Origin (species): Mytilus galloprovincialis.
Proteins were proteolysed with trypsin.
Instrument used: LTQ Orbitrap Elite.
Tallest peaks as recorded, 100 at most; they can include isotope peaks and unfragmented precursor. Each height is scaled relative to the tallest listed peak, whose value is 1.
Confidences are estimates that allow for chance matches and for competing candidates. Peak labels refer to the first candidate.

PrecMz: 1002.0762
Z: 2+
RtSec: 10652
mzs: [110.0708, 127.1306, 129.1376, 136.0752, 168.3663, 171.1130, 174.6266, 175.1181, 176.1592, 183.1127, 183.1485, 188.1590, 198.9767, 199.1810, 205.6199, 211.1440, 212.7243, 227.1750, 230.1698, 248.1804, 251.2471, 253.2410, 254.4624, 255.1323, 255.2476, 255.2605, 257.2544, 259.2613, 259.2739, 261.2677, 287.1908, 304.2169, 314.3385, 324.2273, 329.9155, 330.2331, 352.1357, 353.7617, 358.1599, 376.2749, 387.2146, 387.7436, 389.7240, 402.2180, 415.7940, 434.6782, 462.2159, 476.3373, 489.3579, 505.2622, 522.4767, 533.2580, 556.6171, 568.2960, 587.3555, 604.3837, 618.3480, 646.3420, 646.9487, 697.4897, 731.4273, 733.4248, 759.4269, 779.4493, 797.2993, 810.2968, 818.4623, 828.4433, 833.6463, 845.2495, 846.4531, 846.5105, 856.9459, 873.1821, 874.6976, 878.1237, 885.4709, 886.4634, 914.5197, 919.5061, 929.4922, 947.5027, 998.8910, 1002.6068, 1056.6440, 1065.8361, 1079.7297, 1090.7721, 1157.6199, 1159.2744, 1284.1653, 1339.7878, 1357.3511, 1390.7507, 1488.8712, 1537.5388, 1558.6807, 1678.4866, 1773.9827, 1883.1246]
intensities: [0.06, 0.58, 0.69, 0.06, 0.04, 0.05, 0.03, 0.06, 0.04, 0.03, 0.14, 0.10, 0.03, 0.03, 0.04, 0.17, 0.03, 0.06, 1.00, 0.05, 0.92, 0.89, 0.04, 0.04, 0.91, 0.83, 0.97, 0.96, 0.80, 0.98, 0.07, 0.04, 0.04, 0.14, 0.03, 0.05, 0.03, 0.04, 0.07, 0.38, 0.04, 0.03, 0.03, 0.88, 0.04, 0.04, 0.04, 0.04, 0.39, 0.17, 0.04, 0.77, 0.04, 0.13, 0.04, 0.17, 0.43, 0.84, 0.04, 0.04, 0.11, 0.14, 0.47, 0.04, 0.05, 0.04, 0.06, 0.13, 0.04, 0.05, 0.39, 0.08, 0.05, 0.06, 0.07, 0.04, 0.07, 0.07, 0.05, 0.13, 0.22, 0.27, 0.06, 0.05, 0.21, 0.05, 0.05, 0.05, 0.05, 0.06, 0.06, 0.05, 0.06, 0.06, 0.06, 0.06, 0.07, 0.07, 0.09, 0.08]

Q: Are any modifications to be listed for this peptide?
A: Yes, it has a TMT 6/10/11-plex tag on the N-terminus, deamidation on N2 and a TMT 6/10/11-plex tag on K14.

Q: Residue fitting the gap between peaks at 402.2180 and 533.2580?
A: Observed difference: 131.0400. Matching residue: methionine (M). Residue mass: 131.0405.

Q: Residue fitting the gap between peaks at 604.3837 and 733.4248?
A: The residue matching the gap of 129.0411 is glutamate (E), residue mass 129.0426.

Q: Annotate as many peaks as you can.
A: 376.2749 (y1), 489.3579 (y2), 604.3837 (y3), 733.4248 (y4), 846.5105 (y5), 1056.6440 (y7), 287.1908 (b1), 402.2180 (b2), 533.2580 (b3), 646.3420 (b4), 759.4269 (b5), 846.4531 (b6), 947.5027 (b7), 587.3555 (y3-NH3), 1339.7878 (y10-H2O), 828.4433 (b6-H2O), 929.4922 (b7-H2O), 505.2622 (a3), 618.3480 (a4), 731.4273 (a5), 818.4623 (a6), 919.5061 (a7), 324.2273 (PIL internal), 358.1599 (LED internal), 568.2960 (PILED internal), 230.1698 (cleaved tag), 127.1306 (reporter ion), 129.1376 (reporter ion)

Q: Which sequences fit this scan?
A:
  [TMT6plex]-GN[Deamidated]MLLSTPILEDIK[TMT6plex], 0.99